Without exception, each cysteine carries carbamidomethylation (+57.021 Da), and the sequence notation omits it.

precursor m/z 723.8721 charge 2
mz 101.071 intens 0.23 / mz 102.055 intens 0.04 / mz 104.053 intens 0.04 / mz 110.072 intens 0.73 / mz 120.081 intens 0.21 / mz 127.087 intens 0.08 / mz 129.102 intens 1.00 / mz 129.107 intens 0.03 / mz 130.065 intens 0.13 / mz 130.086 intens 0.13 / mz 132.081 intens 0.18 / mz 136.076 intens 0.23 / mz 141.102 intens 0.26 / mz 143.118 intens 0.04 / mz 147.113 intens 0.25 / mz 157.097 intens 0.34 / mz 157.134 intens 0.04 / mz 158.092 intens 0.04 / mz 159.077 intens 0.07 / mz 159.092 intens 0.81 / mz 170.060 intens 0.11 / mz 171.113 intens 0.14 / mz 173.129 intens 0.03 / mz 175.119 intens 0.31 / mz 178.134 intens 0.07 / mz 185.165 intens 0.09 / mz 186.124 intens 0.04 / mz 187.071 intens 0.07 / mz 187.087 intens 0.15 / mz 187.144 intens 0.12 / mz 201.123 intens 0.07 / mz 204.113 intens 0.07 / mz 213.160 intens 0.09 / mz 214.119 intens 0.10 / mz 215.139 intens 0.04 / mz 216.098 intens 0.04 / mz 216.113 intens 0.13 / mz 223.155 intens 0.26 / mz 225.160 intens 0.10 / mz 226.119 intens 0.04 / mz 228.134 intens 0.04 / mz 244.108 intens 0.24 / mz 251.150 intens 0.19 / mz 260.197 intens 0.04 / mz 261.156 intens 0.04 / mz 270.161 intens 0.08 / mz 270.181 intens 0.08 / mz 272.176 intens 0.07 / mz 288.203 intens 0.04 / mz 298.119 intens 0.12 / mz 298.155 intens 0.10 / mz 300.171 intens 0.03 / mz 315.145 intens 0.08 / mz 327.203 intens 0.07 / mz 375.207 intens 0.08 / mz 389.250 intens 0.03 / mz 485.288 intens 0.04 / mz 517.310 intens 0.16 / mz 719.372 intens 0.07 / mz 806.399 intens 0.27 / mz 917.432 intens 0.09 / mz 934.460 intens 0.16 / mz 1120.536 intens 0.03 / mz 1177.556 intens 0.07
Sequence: GVLGWQSSDQTIR (very strong)
Formula: C62H99N19O21
Mass error: +2.3 ppm
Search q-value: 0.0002
Source protein: Cbb3-type cytochrome c oxidase subunit (ccoP, A0A191W3Q4)
Location: 84-96
Neutral mass: 1445.730 Da
Residues whose order the peaks leave open: G1-V2, S8-D9
Assigned peaks:
mz 101.071 intens 0.23 (Imm-Q) / mz 102.055 intens 0.04 (?) / mz 104.053 intens 0.04 (?) / mz 110.072 intens 0.73 (?) / mz 120.081 intens 0.21 (?) / mz 127.087 intens 0.08 (?) / mz 129.102 intens 1.00 (a2) / mz 129.107 intens 0.03 (?) / mz 130.065 intens 0.13 (?) / mz 130.086 intens 0.13 (?) / mz 132.081 intens 0.18 (?) / mz 136.076 intens 0.23 (?) / mz 141.102 intens 0.26 (?) / mz 143.118 intens 0.04 (?) / mz 147.113 intens 0.25 (?) / mz 157.097 intens 0.34 (b2) / mz 157.134 intens 0.04 (?) / mz 158.092 intens 0.04 (y1-17) / mz 159.077 intens 0.07 (?) / mz 159.092 intens 0.81 (Imm-W) / mz 170.060 intens 0.11 (?) / mz 171.113 intens 0.14 (?) / mz 173.129 intens 0.03 (?) / mz 175.119 intens 0.31 (y1) / mz 178.134 intens 0.07 (?) / mz 185.165 intens 0.09 (?) / mz 186.124 intens 0.04 (?) / mz 187.071 intens 0.07 (?) / mz 187.087 intens 0.15 (?) / mz 187.144 intens 0.12 (?) / mz 201.123 intens 0.07 (?) / mz 204.113 intens 0.07 (?) / mz 213.160 intens 0.09 (?) / mz 214.119 intens 0.10 (?) / mz 215.139 intens 0.04 (?) / mz 216.098 intens 0.04 (?) / mz 216.113 intens 0.13 (?) / mz 223.155 intens 0.26 (?) / mz 225.160 intens 0.10 (?) / mz 226.119 intens 0.04 (?) / mz 228.134 intens 0.04 (?) / mz 244.108 intens 0.24 (?) / mz 251.150 intens 0.19 (?) / mz 260.197 intens 0.04 (?) / mz 261.156 intens 0.04 (?) / mz 270.161 intens 0.08 (?) / mz 270.181 intens 0.08 (b3) / mz 272.176 intens 0.07 (?) / mz 288.203 intens 0.04 (y2) / mz 298.119 intens 0.12 (?) / mz 298.155 intens 0.10 (?) / mz 300.171 intens 0.03 (?) / mz 315.145 intens 0.08 (?) / mz 327.203 intens 0.07 (b4) / mz 375.207 intens 0.08 (?) / mz 389.250 intens 0.03 (y3) / mz 485.288 intens 0.04 (?) / mz 517.310 intens 0.16 (y4) / mz 719.372 intens 0.07 (y6) / mz 806.399 intens 0.27 (y7) / mz 917.432 intens 0.09 (y8-17) / mz 934.460 intens 0.16 (y8) / mz 1120.536 intens 0.03 (y9) / mz 1177.556 intens 0.07 (y10)

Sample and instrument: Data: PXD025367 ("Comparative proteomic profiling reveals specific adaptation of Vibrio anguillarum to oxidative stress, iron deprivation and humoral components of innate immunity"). The sample was sourced from Vibrio anguillarum. The proteins had been digested by trypsin. Spectra were recorded on Q Exactive using HCD fragmentation.